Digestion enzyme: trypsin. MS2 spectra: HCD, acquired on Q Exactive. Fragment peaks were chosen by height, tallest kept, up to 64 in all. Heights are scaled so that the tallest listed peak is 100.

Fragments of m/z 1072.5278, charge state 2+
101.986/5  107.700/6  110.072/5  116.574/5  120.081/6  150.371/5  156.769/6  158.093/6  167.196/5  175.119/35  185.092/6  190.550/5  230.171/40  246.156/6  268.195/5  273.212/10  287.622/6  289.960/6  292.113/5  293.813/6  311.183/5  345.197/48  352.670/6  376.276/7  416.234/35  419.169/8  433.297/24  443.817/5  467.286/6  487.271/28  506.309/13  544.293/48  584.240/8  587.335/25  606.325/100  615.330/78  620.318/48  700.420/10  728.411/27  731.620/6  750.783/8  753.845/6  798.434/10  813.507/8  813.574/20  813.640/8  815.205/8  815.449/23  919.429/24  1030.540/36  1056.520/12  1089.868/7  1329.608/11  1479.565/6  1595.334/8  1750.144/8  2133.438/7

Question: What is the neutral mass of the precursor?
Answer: 2143.041 Da, from (m/z − 1.00728) × 2.

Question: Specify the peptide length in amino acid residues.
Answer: A total of 19 residues.

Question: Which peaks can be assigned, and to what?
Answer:
175.119: y1
620.318: y5
919.429: y8
1329.608: y12
345.197: b1
416.234: b2
487.271: b3
544.293: b4
615.330: b5
728.411: b6
815.449: b7
158.093: y1-17
419.169: y3-17
587.335: a5
700.420: a6
185.092: int. SP
230.171: whole tag

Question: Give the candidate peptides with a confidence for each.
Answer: [TMT6plex]-N[Deamidated]AAGAISPPSEPSDAITC[Carbamidomethyl]R
How sure: confident
Competing matches: none close

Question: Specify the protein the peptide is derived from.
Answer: Titin (Ttn, A2ASS6), residues 23224 to 23242.